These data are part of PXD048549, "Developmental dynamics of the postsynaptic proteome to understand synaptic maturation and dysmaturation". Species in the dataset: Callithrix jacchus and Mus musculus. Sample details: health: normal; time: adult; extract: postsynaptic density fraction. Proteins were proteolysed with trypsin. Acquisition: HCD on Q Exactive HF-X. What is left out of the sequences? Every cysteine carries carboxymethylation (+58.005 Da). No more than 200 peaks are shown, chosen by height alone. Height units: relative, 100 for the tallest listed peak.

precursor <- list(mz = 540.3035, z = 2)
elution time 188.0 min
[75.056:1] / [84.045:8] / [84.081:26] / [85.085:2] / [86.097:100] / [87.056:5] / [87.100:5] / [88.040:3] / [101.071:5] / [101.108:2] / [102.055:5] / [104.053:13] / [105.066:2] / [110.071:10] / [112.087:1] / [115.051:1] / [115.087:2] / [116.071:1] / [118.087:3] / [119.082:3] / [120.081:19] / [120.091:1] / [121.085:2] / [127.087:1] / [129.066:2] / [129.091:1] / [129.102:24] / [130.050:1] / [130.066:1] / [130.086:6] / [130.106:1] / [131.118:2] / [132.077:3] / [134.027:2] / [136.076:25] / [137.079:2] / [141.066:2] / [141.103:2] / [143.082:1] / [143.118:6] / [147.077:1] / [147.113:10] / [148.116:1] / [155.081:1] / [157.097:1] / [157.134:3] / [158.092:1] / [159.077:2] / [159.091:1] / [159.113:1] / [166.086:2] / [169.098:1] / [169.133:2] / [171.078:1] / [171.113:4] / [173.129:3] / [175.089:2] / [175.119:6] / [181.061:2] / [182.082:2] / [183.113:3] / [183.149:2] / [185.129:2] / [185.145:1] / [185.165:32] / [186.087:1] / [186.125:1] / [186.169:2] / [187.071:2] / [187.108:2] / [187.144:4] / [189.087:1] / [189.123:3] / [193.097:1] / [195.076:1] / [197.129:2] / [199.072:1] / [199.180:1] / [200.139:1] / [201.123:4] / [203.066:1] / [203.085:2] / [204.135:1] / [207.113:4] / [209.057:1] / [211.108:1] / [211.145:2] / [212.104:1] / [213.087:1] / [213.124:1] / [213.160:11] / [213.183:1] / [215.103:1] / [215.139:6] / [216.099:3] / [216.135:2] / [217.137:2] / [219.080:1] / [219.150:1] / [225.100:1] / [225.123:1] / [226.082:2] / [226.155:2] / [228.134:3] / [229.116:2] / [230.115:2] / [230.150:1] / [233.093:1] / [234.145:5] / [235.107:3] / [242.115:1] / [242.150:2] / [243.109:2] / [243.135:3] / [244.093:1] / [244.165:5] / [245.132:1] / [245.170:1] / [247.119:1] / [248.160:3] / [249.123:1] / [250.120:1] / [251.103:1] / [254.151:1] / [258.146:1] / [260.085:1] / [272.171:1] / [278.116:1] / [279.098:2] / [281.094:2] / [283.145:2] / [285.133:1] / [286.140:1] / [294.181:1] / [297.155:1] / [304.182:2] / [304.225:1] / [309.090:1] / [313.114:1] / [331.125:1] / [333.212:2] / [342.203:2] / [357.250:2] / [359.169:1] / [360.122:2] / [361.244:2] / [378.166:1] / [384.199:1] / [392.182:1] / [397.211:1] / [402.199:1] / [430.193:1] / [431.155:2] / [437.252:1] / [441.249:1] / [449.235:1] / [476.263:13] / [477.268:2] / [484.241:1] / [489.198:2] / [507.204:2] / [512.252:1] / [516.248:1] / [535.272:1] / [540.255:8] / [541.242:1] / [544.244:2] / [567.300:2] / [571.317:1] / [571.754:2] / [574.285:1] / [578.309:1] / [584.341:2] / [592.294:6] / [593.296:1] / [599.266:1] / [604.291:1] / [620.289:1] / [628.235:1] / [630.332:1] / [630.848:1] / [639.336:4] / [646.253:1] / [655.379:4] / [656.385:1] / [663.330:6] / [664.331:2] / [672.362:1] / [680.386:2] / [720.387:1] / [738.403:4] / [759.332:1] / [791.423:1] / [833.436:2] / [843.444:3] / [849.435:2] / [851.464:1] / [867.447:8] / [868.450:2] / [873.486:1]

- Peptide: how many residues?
  9 residues in total.

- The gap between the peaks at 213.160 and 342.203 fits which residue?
  gap=129.043; residue=glutamate (E); residue mass=129.043

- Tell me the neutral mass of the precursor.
  1078.592 Da. Working: subtract the proton mass 1.00728 from the m/z, then multiply by 2.

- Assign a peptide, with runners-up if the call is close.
  VIEVYDLTK 99%

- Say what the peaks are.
  147.113 y1, 248.160 y2, 361.244 y3, 639.336 y5, 738.403 y6, 867.447 y7, 213.160 b2, 342.203 b3, 129.102 y1-H2O, 130.086 y1-NH3, 230.150 y2-H2O, 720.387 y6-H2O, 849.435 y7-H2O, 185.165 a2, 187.144 int LT-CO, 197.129 int LT-H2O, 201.123 int EV-CO, 211.108 int EV-H2O, 215.139 int LT, 225.123 int IE-H2O, 229.116 int EV, 243.135 int IE, 251.103 int YD-CO, 279.098 int YD, 378.166 int VYD, 392.182 int EVY, 84.045 imm E-H2O, 84.081 imm K-NH3, 86.097 imm L/I, 88.040 imm D, 101.108 imm K, 102.055 imm E, 136.076 imm Y, 85.085 imm K-NH3 isotope, 87.100 imm L/I isotope, 137.079 imm Y isotope, 148.116 y1 isotope, 186.169 a2 isotope, 868.450 y7 isotope

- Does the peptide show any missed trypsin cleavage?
  No, none.

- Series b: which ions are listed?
  b2 and b3.